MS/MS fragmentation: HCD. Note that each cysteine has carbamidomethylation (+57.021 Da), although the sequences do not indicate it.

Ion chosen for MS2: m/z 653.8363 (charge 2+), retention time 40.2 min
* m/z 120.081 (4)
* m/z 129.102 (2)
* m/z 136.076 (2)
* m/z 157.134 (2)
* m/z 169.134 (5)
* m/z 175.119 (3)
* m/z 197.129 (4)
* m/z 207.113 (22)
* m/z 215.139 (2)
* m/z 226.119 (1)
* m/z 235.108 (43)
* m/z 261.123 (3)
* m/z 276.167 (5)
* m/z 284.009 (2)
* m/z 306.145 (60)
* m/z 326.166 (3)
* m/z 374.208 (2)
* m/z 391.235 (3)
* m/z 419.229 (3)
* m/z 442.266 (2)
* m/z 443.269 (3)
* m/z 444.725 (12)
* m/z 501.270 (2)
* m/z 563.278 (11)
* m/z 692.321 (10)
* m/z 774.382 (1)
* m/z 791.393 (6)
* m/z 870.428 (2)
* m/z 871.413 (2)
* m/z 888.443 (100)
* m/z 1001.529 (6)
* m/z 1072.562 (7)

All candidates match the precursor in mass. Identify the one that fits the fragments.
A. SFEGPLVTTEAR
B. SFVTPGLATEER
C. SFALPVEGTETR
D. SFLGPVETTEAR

Pick C, SFALPVEGTETR.

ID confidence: firm, 99%
Ions assigned: 120.081 (imm(F)) | 169.134 (internal PV-CO) | 175.119 (y(1)) | 197.129 (internal PV) | 207.113 (a(2)) | 235.108 (b(2)) | 276.167 (y(2)) | 306.145 (b(3)) | 391.235 (a(4)) | 419.229 (b(4)) | 444.725 (y(8)^2) | 501.270 (y(9)^2) | 563.278 (y(5)) | 692.321 (y(6)) | 791.393 (y(7)) | 870.428 (y(8)-H2O) | 871.413 (y(8)-NH3) | 888.443 (y(8)) | 1001.529 (y(9)) | 1072.562 (y(10))